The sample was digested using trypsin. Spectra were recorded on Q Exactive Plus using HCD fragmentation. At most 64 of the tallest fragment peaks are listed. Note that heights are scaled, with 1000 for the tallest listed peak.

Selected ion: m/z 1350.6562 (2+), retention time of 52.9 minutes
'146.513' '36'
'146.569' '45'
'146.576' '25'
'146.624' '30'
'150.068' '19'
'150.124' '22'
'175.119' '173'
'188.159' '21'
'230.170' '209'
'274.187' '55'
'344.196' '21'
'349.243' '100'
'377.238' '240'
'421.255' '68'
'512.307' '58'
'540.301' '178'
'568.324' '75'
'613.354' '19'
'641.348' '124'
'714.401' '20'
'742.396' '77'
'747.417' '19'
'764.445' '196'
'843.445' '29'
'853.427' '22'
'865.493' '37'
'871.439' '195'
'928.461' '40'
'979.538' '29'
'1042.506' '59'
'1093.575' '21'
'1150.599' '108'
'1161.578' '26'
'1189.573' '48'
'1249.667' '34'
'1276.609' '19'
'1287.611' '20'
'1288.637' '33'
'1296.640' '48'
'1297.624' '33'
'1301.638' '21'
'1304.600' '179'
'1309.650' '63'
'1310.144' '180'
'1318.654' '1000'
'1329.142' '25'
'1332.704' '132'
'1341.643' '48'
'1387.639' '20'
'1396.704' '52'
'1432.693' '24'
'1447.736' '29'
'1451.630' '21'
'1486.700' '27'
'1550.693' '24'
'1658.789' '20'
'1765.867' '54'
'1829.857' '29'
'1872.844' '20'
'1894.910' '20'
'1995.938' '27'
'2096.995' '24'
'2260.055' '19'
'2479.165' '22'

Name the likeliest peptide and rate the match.
1. (+229.16)-FYTTEGNFDM(+15.99)VGNNTPVFFVR, probability 99%

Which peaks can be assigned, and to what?
175.119 y1, 274.187 y2, 421.255 y3, 568.324 y4, 764.445 y6, 865.493 y7, 979.538 y8, 1093.575 y9, 1150.599 y10, 1249.667 y11, 1396.704 y12, 1658.789 y14, 1829.857 y16, 377.238 b1, 540.301 b2, 641.348 b3, 742.396 b4, 871.439 b5, 928.461 b6, 1042.506 b7, 1189.573 b8, 1304.600 b9, 1451.630 b10, 1550.693 b11, 747.417 y6-NH3, 1332.704 y12-CH4SO, 1447.736 y13-CH4SO, 1765.867 y16-CH4SO, 1894.910 y17-CH4SO, 2096.995 y19-CH4SO, 2260.055 y20-CH4SO, 853.427 b5-H2O, 1387.639 b10-CH4SO, 1486.700 b11-CH4SO, 349.243 a1, 512.307 a2, 613.354 a3, 714.401 a4, 843.445 a5, 1161.578 a8, 1276.609 a9, 1318.654 prec-CH4SO++, 1341.643 prec-H2O++, 344.196 internal-PVF, 230.170 intact tag

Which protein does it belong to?
Catalase (E8L03_01040, A0ABX6NAH3), residues 116 to 136; number of other genes with the same peptide: 1.

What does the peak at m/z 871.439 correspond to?
The identity of the m/z 871.439 peak is b5: the first 5 residues (FYTTE), charge 1+.

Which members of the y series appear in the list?
y1, y2, y3, y4, y6, y7, y8, y9, y10, y11, y12, y14 and y16.

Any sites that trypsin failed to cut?
Missed cleavages: none.